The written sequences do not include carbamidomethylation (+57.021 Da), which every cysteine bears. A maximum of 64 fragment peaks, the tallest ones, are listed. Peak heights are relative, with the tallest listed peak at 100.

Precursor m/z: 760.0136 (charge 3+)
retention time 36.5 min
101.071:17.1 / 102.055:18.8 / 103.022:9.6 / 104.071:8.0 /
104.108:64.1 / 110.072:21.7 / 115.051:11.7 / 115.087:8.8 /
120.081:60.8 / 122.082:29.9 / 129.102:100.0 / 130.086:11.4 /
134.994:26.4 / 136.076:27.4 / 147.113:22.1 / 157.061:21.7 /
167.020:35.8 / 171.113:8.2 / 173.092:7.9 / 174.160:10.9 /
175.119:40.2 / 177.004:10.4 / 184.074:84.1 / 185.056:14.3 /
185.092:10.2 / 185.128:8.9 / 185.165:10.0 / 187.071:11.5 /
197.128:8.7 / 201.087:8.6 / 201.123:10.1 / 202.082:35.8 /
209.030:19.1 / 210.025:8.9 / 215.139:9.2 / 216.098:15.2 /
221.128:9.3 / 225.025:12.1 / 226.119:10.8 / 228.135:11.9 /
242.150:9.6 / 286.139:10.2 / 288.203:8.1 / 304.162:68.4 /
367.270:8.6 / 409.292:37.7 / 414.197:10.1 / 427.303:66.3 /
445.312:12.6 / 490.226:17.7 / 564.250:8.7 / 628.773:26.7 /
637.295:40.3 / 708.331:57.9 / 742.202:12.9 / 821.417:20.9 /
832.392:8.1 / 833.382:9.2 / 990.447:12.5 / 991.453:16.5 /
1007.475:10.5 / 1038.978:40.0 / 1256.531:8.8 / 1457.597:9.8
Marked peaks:
184.074: b2-H2O
304.162: y2
120.081: immonium F
708.331: y6
637.295: y5
175.119: y1
1038.978: y18 2+
202.082: b2
821.417: y7
102.055: immonium E
490.226: y4
185.056: b2-NH3
990.447: y17 2+
1007.475: y9
Candidate: SNPSLDREENEGEIAFADER
Estimated probability: 0.90
Modified residues: none; Monoisotopic mass: 2277.0145 Da; Precursor error: +1.9 ppm; Explained intensity: 37%; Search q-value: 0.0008; Residues whose order the peaks leave open: S1-N2, S4-E11, G12-E13, A17-D18

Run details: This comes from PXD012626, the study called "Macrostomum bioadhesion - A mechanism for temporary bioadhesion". Taxon: Macrostomum lignano. Experimental condition: strain: DV1. The sample was digested using trypsin. The instrument in this experiment was Q Exactive; ions were fragmented by HCD.